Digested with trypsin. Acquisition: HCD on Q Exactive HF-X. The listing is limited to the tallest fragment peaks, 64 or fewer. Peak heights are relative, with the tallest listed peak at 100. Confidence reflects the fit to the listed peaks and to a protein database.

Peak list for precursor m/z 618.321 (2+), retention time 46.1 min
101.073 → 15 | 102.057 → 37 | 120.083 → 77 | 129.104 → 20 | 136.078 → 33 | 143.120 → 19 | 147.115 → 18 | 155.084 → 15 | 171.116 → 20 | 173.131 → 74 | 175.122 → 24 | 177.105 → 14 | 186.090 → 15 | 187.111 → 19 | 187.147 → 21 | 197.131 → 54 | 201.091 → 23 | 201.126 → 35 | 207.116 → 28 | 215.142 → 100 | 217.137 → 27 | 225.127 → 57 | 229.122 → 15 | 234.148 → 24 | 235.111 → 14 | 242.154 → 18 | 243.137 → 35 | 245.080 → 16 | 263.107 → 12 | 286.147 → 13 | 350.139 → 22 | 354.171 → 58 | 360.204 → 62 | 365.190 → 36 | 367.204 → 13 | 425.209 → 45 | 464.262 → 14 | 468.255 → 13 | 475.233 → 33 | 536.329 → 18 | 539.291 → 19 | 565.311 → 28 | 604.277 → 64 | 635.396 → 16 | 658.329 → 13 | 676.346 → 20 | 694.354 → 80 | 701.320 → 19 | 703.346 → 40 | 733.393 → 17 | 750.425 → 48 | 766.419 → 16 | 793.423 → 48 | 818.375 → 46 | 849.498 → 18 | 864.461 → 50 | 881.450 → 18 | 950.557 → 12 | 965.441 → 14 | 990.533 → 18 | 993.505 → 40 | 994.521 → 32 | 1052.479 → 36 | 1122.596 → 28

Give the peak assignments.
147.12 is y1, 234.15 is y2, 365.19 is y3, 464.26 is y4, 565.31 is y5, 694.35 is y6, 793.42 is y7, 864.46 is y8, 993.51 is y9, 243.14 is b2, 129.10 is y1-H2O, 676.35 is y6-H2O, 225.13 is b2-H2O, 354.17 is b3-H2O, 425.21 is b4-H2O, 102.06 is a1, 215.14 is a2

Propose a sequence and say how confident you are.
ELEAVETVMSK [99%]
Likely interfering peptide: SLDEGQAVSFDVEDGQR (3+), giving 175.12 is y1, 201.13 is b2, 360.20 is y3, 475.23 is y4, 604.28 is y5, 701.32 is b7, 703.35 is y6, 818.38 is y7, 965.44 is y8, 1052.48 is y9